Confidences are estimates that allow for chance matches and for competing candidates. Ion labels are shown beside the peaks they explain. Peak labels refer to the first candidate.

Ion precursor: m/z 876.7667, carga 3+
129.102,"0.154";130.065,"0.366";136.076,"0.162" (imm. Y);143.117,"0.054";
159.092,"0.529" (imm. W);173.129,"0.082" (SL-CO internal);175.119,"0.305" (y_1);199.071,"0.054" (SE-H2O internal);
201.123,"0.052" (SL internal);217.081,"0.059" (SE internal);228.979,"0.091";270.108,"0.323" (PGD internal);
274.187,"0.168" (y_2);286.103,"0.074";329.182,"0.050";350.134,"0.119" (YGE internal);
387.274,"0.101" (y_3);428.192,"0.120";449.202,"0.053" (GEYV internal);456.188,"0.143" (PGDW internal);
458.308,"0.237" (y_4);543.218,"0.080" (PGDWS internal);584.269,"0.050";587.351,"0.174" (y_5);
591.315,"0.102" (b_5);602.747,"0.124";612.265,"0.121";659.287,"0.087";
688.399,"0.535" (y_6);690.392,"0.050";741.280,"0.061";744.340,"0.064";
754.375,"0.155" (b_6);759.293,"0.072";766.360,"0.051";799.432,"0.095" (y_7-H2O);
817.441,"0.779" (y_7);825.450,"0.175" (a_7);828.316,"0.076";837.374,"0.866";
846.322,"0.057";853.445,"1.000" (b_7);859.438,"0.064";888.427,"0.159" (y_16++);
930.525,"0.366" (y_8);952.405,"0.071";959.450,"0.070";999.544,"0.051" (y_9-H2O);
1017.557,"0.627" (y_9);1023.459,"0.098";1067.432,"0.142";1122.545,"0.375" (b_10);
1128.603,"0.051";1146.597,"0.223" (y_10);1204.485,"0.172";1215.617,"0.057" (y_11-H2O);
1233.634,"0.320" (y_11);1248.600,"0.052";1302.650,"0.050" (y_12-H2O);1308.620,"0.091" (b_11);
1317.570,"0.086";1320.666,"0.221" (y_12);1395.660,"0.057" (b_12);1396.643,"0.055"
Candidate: KLYGEYVPGDWSSESLETEAIVR [0.99]
Formula: C118H178N28O40
Mass error: +1.0 ppm
Neutral mass: 2627.278 Da

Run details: The digesting enzyme was trypsin. Mass spectrometer Orbitrap Exploris 480, fragmentation HCD.